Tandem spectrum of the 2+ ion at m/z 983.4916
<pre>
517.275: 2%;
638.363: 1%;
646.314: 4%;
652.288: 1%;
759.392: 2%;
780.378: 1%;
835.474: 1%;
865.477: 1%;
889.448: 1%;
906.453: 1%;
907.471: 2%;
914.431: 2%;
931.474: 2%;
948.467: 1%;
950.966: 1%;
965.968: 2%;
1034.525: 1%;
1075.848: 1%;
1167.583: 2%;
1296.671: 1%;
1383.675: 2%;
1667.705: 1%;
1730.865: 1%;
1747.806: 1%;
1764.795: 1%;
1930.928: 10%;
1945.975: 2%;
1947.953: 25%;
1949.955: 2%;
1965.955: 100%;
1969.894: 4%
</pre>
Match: FASFIDKVQFLEQQNK, carrying an aluminium ion in place of three protons (+23.958 Da) at an undetermined site (40%)
Measured neutral mass: 1964.969 Da
Fragment matches: 517.28 [y4], 646.31 [y5 +E], 759.39 [y6 +L], 906.45 [y7 +F], 1034.53 [y8 +Q], 889.45 [y7-17], 1383.68 [y11-17], 1730.87 [y14-17], 914.43 [b8-18], 780.38 [b13-18(2+)], 1965.96 [precursor]

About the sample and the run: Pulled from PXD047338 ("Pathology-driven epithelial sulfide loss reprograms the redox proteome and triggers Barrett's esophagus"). Sample origin: Homo sapiens. Recorded for this sample: material: esophageal biopsy. Proteolysis: trypsin. Acquisition instrument: timsTOF Pro 2.